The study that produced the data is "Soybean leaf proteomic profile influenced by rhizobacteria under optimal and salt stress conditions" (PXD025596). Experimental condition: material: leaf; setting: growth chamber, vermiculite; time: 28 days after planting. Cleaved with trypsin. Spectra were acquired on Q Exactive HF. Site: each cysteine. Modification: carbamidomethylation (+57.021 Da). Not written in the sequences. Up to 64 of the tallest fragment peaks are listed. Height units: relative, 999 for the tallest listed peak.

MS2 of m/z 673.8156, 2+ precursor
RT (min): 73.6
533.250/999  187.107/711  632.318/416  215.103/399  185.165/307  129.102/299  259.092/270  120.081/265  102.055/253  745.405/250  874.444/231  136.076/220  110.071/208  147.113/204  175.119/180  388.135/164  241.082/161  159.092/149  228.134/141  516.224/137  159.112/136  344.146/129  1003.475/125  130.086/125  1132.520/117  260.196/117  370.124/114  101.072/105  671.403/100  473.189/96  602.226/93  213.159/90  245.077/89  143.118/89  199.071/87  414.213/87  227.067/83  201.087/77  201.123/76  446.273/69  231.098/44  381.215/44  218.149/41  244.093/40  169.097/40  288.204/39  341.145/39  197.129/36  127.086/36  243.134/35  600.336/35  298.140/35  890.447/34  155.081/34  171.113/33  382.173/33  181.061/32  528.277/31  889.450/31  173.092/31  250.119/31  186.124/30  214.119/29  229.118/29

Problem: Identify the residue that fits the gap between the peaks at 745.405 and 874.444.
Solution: The interval measures 129.039 and matches glutamate (E), residue mass 129.043.

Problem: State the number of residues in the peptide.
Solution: The peptide has 11 residues.

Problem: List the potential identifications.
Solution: DVEEEIVPTCR (0.99)

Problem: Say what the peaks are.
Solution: immonium E (102.055); y1 (175.119); IV-CO internal (185.165); a2 (187.107); VP internal (197.129); VE-CO internal (201.123); IV internal (213.159); b2 (215.103); VE internal (229.118); EE-CO internal (231.098); EE-H2O internal (241.082); EI internal (243.134); EE internal (259.092); b3 (344.146); EEE-H2O internal (370.124); EEE internal (388.135); b4 (473.189); y4-NH3 (516.224); y4 (533.250); b5 (602.226); y5 (632.318); y6 (745.405); y7 (874.444); y8 (1003.475); y9 (1132.520)

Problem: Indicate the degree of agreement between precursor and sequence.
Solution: The theoretical m/z is 673.8165, which gives an error of -1.3 ppm.

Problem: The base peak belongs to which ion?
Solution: m/z 533.250 is y4: the last 4 residues (PTCR), charge 1+.